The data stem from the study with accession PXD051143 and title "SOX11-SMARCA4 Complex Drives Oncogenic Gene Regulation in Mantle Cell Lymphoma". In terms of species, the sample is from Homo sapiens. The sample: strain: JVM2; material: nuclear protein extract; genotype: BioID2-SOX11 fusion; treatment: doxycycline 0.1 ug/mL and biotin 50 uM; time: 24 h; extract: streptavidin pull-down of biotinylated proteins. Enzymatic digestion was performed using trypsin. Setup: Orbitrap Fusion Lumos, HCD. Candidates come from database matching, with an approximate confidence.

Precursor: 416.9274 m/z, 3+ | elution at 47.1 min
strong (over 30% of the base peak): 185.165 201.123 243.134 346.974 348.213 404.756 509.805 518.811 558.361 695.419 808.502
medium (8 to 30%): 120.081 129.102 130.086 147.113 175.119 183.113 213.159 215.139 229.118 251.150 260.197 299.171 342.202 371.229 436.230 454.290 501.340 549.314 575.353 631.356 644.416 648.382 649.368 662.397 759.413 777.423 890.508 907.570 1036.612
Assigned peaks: 147.113 y1, 260.197 y2, 501.340 y4, 558.361 y5, 695.419 y6, 348.213 y6(2+), 808.502 y7, 404.756 y7(2+), 907.570 y8, 454.290 y8(2+), 1036.612 y9, 518.811 y9(2+), 575.353 y10(2+), 213.159 b2, 342.202 b3, 129.102 y1-18, 130.086 y1-17, 371.229 y3-17, 509.805 y9-18(2+), 185.165 a2, 201.123 internal EV-28, 215.139 internal IE-28, 229.118 internal EV, 243.134 internal IE, 251.150 internal LH, 299.171 internal GLQ, 436.230 internal HGLQ
Putative peptide: VIEVLHGLQLK
Chance of being right: 0.99
Lower-ranked matches: none
Mods: none
Theoretical neutral mass: 1247.7602 Da
Precursor mass error: +0.2 ppm
Intensity explained: 82%
Bonds covered: 9 of 10
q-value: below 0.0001
Protein: PHD finger protein 20 (PHF20, Q9BVI0)
Residues: 752-762
Species: Homo sapiens